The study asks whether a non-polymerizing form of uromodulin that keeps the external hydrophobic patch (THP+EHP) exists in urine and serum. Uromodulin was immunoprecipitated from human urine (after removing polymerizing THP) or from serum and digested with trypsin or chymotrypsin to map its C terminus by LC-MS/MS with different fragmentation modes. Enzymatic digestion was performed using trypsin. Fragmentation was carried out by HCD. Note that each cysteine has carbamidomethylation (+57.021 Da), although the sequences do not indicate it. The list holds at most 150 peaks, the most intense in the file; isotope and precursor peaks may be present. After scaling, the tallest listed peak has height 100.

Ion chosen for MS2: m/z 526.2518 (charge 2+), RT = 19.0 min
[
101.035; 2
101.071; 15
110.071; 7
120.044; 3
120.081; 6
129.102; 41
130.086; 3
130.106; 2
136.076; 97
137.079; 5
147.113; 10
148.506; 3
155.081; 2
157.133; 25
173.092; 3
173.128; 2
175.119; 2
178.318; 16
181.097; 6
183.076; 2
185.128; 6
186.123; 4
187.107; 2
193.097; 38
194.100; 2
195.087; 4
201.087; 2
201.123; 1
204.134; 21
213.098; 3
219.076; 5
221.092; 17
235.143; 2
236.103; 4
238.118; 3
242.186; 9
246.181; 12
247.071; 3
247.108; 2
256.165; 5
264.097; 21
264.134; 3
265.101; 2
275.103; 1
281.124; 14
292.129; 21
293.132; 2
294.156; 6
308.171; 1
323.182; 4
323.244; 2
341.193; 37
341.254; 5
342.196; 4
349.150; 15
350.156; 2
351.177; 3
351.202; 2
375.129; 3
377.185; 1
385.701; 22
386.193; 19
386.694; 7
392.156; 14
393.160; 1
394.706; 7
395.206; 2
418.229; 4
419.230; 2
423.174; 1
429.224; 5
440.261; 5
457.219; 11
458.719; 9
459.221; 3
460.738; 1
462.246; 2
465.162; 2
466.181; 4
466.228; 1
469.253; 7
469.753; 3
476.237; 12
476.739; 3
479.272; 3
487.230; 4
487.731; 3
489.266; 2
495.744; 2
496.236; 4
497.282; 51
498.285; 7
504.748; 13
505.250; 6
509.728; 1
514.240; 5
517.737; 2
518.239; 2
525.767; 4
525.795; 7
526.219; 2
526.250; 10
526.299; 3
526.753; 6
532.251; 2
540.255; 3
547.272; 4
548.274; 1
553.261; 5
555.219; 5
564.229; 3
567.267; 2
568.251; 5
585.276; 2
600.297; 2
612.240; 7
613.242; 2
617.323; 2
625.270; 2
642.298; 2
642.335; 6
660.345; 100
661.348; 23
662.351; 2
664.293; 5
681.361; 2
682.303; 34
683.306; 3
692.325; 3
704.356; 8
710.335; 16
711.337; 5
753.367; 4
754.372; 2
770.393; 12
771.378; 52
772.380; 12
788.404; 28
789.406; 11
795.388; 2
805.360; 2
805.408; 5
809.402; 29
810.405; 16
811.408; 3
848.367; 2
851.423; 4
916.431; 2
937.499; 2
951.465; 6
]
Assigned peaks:
| m/z | ion |
|---|---|
| 660.345 | y6 |
| 136.076 | imm(Y) |
| 771.378 | y7-NH3 |
| 497.282 | y5 |
| 129.102 | y1-H2O |
| 193.097 | int. YG-CO |
| 341.193 | y3 |
| 788.404 | y7 |
| 661.348 | y6 isotope |
| 204.134 | y2 |
| 292.129 | int. YQ |
| 264.097 | b2 |
| 386.193 | y7-NH3^2 |
| 221.092 | int. YG |
| 101.071 | imm(Q) |
| 349.150 | int. QYG |
| 392.156 | b3 |
| 772.380 | y7-NH3 isotope |
| 476.237 | y8^2 |
| 789.406 | y7 isotope |
| 457.219 | int. YGVH |
| 526.250 | parent^2 |
| 147.113 | y1 |
| 386.694 | y7-NH3^2 isotope |
| 110.071 | imm(H) |
| 394.706 | y7^2 |
| 612.240 | b5 |
| 498.285 | y5 isotope |
| 951.465 | y8 |
| 294.156 | int. GVH |
| 526.753 | parent^2 isotope |
| 137.079 | imm(Y) isotope |
| 555.219 | b4 |
| 440.261 | y4 |
| 195.087 | int. HG |
| 342.196 | y3 isotope |
| 323.182 | y3-H2O |
| 236.103 | a2 |
| 186.123 | y2-H2O |
| 130.086 | y1-NH3 |
| 375.129 | b3-NH3 |
| 351.177 | int. GVHG |
| 476.739 | y8^2 isotope |
| 264.134 | int. YQ-CO |
| 265.101 | b2 isotope |
| 517.737 | parent-NH3^2 |
| 293.132 | int. YQ isotope |
| 101.035 | b1 |
| 613.242 | b5 isotope |
| 518.239 | parent-NH3^2 isotope |
| 187.107 | y2-NH3 |
| 130.106 | y1-H2O isotope |
| 395.206 | y7^2 isotope |
| 194.100 | int. YG-CO isotope |
| 848.367 | b7 |
| 350.156 | int. QYG isotope |
| 662.351 | y6 2nd isotope |
| 393.160 | b3 isotope |
Matches:
- [Carbamyl]-GYQYGVHGK, probability 90%
Mods: carbamylation on the N-terminus | Molecular formula: C47H66N14O14 | Precursor mass error: +0.7 ppm | Matched intensity: 63% | Bond coverage: 8 of 8 | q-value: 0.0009 | Precursor neutral mass: 1050.489 Da